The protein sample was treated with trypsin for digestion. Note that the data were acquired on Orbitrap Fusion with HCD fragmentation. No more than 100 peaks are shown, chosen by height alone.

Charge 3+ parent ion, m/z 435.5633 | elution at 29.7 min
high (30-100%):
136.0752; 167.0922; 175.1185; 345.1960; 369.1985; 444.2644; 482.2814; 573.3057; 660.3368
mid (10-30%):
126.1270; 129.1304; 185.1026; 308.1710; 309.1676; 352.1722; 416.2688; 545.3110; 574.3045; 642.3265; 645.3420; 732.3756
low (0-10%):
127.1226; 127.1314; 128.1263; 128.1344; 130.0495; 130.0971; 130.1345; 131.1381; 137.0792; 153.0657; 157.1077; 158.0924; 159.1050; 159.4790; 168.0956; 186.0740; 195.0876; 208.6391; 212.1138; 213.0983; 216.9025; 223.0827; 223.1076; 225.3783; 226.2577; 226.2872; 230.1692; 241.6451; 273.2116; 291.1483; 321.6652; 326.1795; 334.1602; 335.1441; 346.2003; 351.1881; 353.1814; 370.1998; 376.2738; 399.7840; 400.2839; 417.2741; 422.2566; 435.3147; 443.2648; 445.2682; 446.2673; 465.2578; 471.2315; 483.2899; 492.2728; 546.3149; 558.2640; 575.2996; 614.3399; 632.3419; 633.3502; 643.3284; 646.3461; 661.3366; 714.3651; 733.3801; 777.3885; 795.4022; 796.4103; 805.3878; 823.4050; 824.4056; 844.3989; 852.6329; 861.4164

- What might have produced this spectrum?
  [TMT6plex]-DVESYIH[Carbamidomethyl]R [90%]

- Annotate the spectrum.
  126.1270 reporter ion, 127.1226 reporter ion, 127.1314 reporter ion, 128.1263 reporter ion, 128.1344 reporter ion, 129.1304 reporter ion, 130.1345 reporter ion, 131.1381 reporter ion, 136.0752 imm Y, 137.0792 imm Y+i, 157.1077 y1-H2O, 158.0924 y1-NH3, 175.1185 y1, 185.1026 y2^2, 230.1692 intact tag, 241.6451 y3^2, 308.1710 internal-IH[Carbamidomethyl], 345.1960 b1, 346.2003 b1+i, 351.1881 y2-H2O, 352.1722 y2-NH3, 369.1985 y2, 370.1998 y2+i, 416.2688 a2, 417.2741 a2+i, 444.2644 b2, 445.2682 b2+i, 446.2673 b2+2i, 465.2578 y3-NH3, 471.2315 internal-YIH[Carbamidomethyl], 482.2814 y3, 545.3110 a3, 546.3149 a3+i, 558.2640 internal-SYIH[Carbamidomethyl], 573.3057 b3, 574.3045 b3+i, 632.3419 a4, 633.3502 a4+i, 642.3265 b4-H2O, 643.3284 b4-H2O+i, 645.3420 y4, 646.3461 y4+i, 660.3368 b4, 661.3366 b4+i, 714.3651 y5-H2O, 732.3756 y5, 733.3801 y5+i, 795.4022 a5, 796.4103 a5+i, 805.3878 b5-H2O, 823.4050 b5, 824.4056 b5+i, 844.3989 y6-NH3, 861.4164 y6

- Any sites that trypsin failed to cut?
  No site was missed.

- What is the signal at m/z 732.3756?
  m/z 732.3756 corresponds to y5, i.e. the last 5 residues (SYIHR), charge 1+.

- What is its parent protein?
  ATP-dependent RNA helicase DDX50 (DDX50, Q9BQ39), residues 468 to 475 (shared; other genes: 1).

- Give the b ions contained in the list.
  b1, b2, b3, b4 and b5.